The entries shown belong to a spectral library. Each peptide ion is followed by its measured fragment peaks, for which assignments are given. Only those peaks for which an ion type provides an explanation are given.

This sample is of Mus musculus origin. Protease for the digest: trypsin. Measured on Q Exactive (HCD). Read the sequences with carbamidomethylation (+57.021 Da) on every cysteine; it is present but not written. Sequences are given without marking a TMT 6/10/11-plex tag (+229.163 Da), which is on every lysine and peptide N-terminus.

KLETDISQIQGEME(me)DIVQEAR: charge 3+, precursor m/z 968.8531
101.071 38 imm(Q)
158.093 31 y1-NH3+
175.119 80 y1+
216.098 42 int(SQ)
230.170 96 whole tag
242.150 16 int(QI)
246.156 131 y2+
294.218 25 b1++
350.760 19 b2++
375.199 30 y3+
390.133 26 int(ME(me)D)
415.281 115 b3++
465.805 36 b4++
486.230 19 y4-NH3+
503.258 57 y4+
514.313 27 b5-H2O++
523.319 999 b5++
579.861 148 b6++
587.429 64 b1+
602.326 81 y5+
614.371 145 b7-H2O++
623.378 183 b7++
678.400 172 b8-H2O++
687.406 252 b8++
700.513 18 b2+
715.410 143 y6+
743.948 43 b9++
807.979 30 b10++
829.555 30 b3+
830.437 65 y7+
901.009 17 b12++
973.496 59 y8+
1045.630 120 b5+
1104.537 57 y9+
1158.716 35 b6+
1227.735 26 b7-H2O+
1233.578 22 y10+
1245.747 37 b7+
1290.601 108 y11+
1373.805 29 b8+
1401.638 52 y12-NH3+
1418.653 19 y12+
1419.662 28 y12+ isotope
Certainty: strong, 90%

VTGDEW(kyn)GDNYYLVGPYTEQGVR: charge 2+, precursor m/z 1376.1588
112.087 16 imm(R-NH3)
136.076 123 imm(Y)
155.081 19 int(GP)
157.109 16 y1-H2O+
158.092 59 y1-NH3+
175.119 141 y1+
230.170 999 whole tag
245.077 19 int(DE)
257.161 15 y2-NH3+
301.244 345 a1+
329.239 309 b1+
331.209 22 y3+
402.291 18 a2+
430.287 113 b2+
459.267 149 y4+
487.309 53 b3+
588.311 46 y5+
602.335 453 b4+
689.360 40 y6+
703.380 37 a5+
731.377 84 b5+
921.450 57 b6+
949.474 70 y8+
989.467 38 y9-NH3+
1006.497 243 y9+
1075.487 15 y18++
1093.504 99 b8+
1105.567 81 y10+
1218.650 45 y11+
1342.606 14 a10+
1370.614 18 b10+
1381.708 17 y12+
1382.708 24 y12+ isotope
1533.664 16 b11+
1534.673 22 b11+ isotope
1658.804 51 y14+
Certainty: strong, 90%